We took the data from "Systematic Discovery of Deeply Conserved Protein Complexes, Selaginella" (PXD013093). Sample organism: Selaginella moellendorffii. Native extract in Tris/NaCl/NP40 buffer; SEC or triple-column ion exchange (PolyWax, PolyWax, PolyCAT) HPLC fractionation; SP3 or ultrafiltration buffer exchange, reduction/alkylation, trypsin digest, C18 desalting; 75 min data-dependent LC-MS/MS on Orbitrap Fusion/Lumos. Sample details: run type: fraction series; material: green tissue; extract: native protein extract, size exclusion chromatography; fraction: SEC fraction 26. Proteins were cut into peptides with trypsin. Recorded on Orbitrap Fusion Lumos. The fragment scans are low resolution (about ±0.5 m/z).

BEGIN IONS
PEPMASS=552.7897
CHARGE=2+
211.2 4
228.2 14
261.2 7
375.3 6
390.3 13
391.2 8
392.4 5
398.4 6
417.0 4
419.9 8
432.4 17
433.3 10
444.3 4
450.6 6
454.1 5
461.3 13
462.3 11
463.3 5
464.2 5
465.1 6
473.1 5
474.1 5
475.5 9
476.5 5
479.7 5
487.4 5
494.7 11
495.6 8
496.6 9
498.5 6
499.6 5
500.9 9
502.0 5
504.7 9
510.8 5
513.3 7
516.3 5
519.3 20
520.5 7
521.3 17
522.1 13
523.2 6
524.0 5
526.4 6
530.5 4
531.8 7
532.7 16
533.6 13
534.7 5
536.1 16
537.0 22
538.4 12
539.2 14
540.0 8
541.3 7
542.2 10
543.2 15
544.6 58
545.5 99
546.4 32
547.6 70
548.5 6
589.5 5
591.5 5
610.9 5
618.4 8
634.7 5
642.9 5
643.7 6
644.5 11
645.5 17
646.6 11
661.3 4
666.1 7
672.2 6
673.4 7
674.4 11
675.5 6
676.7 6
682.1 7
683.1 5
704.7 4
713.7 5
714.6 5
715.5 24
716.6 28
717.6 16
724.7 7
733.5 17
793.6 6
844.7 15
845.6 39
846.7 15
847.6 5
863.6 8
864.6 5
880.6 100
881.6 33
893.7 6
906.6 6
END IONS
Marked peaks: y3 +QER 432.4, y4 +I 545.5, y5 +V 644.5, y6 +A 715.5, y7 +E 844.7, b2 +M(+15.99)L 261.2, b3 +E 390.3, b4 +A 461.3, b6 +VI 673.4, y4 M+1 546.4
Candidates:
#1 M(+15.99)LEAVIQER [very strong]
Elemental formula: C46H81N13O16S | Precursor mass error: +0.3 ppm | Share of listed intensity explained: 19% | Bond coverage: 5 of 8 | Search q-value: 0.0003